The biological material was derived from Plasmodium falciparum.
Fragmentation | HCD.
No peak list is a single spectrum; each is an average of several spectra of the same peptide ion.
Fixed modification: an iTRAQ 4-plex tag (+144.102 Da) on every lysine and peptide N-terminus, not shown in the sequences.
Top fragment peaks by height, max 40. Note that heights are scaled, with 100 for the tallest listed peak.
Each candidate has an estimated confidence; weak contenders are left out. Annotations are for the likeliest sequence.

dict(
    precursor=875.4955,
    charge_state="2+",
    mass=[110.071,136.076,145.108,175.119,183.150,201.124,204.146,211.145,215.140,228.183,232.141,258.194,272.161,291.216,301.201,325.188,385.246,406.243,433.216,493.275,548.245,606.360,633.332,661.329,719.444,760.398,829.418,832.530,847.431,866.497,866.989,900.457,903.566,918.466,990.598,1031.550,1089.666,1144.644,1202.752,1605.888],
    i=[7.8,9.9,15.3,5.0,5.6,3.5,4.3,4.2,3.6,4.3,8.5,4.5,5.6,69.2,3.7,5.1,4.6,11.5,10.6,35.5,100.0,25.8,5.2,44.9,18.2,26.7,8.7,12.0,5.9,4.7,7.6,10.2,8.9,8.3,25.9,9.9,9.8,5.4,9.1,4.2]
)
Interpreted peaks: 291.216 y1 +K | 406.243 y2 +D | 493.275 y3 +S | 606.360 y4 +L | 719.444 y5 +L | 832.530 y6 +L | 903.566 y7 +A | 990.598 y8 +S | 1089.666 y9 +V | 1202.752 y10 +L | 232.141 b1 +S | 433.216 b3 +SN | 548.245 b4 +D | 661.329 b5 +L | 760.398 b6 +V | 847.431 b7 +S | 918.466 b8 +A | 1031.550 b9 +L | 1144.644 b10 +L | 829.418 b7-H2O | 900.457 b8-H2O | 204.146 a1 | 633.332 a5 | 866.497 parent-H2O²⁺ | 866.989 parent-NH3²⁺ | 201.124 internal LS | 272.161 internal SAL | 385.246 internal SALL | 145.108 cleaved tag
Likeliest peptide: SSNDLVSALLLSDK, 99%
Chemical formula: C70[13C]6H132N18[15N]2O26
Cleavages seen: 12 of 13